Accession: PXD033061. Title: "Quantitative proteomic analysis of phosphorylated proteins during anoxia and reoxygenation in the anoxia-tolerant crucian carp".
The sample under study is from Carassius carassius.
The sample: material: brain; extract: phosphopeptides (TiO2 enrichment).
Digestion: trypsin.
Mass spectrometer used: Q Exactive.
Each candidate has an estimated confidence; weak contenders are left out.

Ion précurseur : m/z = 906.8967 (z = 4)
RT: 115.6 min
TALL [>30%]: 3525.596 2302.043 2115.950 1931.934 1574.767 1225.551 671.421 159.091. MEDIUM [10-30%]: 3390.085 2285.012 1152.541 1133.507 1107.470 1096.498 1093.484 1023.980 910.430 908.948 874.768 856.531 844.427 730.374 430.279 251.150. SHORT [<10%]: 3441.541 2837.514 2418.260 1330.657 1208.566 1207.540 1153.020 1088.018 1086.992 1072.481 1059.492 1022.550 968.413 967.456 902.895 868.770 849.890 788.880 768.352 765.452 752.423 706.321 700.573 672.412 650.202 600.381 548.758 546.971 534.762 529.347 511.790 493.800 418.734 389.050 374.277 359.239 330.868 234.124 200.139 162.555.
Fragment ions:
159.091	Imm-W
200.139	internal-KA
251.150	b2+
359.239	y3+
430.279	y4+
529.347	y5+
548.758	b9++
600.381	y6+
671.421	y7+
706.321	b11++
730.374	y14++
844.427	y16++
856.531	y9+
908.948	y17++
910.430	b8+
1023.980	y19++
1096.498	b9+
1107.470	y20++
1207.540	b10-H2O+
1225.551	b10+
1574.767	y15+
1931.934	y18+
2115.950	y20-H3PO4+
2302.043	y21-H3PO4+
Shortlist:
* LHKTEDGEWEWS[Phospho]DDELDEESEEGKAAVAALR (firm)
Modifications: phosphorylation on S12 | Elemental formula: C151H227N40O62P | Mass error: -0.0 ppm | Cleavages seen: 17 of 30 | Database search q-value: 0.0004 | From protein: Serine/threonine-protein kinase OSR1 (LOC113077648, A0A6P6N9K6) | Neutral mass: 3623.558 Da | Order not fixed by the main ion series: L1-H2, K3-E8, E18-E22, G23-K24, A29-R31